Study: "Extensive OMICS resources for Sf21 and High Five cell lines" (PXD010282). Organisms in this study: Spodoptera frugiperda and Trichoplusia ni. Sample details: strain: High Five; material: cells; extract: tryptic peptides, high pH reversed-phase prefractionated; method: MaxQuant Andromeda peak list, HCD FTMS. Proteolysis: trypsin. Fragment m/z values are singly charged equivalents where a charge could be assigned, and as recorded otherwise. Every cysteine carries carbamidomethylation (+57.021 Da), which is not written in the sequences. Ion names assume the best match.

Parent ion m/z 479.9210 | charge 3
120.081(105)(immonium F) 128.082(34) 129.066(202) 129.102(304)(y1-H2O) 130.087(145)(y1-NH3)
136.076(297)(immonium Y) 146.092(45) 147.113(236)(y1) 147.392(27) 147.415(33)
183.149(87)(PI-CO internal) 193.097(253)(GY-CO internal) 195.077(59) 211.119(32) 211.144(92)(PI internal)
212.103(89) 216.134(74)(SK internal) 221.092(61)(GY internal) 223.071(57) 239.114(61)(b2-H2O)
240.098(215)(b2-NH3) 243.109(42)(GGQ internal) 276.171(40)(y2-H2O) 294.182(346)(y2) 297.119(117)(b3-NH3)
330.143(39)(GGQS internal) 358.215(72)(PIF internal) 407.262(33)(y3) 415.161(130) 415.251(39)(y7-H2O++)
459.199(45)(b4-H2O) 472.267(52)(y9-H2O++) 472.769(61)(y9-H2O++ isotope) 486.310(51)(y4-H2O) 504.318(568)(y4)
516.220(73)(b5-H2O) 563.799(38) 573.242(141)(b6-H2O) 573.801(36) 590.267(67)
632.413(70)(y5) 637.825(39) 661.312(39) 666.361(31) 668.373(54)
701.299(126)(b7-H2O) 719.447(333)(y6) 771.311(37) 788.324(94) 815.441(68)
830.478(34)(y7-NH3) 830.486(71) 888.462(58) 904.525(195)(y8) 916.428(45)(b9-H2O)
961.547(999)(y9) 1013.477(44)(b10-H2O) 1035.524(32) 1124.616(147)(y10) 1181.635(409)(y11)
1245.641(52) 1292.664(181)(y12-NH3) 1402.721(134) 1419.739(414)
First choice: QQGYGGQSKPIFK
Assignment confidence: 99%
Mods: none
Chemical formula: C65H100N18O19
Protein: Ribosomal protein L44 (LOC118265548, Q7KF88)
Protein positions: 45-57
Measured neutral mass: 1436.741 Da
Residues the ladder does not order: G6-Q7